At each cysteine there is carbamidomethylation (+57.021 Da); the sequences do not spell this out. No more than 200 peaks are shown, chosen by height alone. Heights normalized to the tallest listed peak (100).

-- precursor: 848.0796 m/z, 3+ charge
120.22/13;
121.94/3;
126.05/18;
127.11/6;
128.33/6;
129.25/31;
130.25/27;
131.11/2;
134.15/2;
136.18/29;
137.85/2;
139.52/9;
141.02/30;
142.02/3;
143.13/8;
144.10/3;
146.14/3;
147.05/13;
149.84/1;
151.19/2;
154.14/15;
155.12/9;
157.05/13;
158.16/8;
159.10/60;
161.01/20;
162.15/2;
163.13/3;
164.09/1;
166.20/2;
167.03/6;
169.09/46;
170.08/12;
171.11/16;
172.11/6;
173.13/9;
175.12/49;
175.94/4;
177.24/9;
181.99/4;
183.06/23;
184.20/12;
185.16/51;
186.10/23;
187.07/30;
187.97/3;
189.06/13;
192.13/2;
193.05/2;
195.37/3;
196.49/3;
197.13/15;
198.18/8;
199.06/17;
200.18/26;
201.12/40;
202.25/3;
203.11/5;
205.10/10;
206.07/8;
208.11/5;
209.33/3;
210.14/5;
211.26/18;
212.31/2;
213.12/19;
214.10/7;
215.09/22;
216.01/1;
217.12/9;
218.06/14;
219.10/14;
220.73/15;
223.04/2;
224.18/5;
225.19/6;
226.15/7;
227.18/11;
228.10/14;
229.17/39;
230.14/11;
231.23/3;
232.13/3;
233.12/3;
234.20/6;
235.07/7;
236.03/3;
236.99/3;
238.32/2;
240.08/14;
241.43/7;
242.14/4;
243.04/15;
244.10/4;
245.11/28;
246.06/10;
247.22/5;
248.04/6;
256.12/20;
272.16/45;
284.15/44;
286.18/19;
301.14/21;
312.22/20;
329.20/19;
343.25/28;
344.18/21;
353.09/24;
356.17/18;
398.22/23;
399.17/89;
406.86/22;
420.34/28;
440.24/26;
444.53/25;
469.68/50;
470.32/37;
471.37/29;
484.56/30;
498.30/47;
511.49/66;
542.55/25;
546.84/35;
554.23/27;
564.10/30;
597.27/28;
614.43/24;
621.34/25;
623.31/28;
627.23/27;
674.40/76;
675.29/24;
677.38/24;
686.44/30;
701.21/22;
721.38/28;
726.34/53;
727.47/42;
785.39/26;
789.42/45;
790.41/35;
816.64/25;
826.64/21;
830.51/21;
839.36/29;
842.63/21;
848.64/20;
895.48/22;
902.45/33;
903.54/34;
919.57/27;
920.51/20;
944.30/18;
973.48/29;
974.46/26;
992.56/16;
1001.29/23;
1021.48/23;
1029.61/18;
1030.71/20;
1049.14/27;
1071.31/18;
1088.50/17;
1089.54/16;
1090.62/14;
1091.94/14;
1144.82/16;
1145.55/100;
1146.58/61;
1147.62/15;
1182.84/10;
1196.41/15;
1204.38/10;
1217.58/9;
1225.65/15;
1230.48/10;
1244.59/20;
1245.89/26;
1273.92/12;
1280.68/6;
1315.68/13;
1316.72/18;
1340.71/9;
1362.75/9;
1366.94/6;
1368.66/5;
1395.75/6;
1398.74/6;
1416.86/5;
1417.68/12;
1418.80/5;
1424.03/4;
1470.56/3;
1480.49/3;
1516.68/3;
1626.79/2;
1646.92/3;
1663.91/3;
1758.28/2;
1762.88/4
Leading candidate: GMPADDVVEIVTAVGDALDYAHQR
Certainty: almost certain
Modifications: none
Calculated mass: 2541.2170 Da
Intensity explained: 21%
Cleavages seen: 14 of 23
Measured neutral mass: 2541.217 Da
Order not shown by the fragments: G1-M2, A4-V11, H22-Q23
Annotated peaks:
y1: 175.12
y3: 440.24
y3++: 220.73
y4: 511.49
y4++: 256.12
y5: 674.40
y6: 789.42
y7: 902.45
y8: 973.48
y9: 1088.50
y10: 1145.55
y11: 1244.59
y12: 1315.68
y13: 1416.86
b2: 189.06
b3: 286.18
b12++: 614.43
y13-H2O: 1398.74
b2-H2O: 171.11
b13-H2O: 1280.68
a4: 329.20
b8 or b16++: 785.39
Imm-Y: 136.18
y5 isotope: 675.29
y10 isotope: 1146.58

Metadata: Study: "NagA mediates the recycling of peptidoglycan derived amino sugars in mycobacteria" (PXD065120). The sample analysed here came from Mycolicibacterium smegmatis. Sample details: material: whole cells; medium: Middlebrook 7H9; time: mid-exponential phase (OD600 0.8); genotype: wild type. For digestion, trypsin was used. The experiment used Orbitrap Fusion as its mass spectrometer. Fragment tolerance: 0.5 m/z.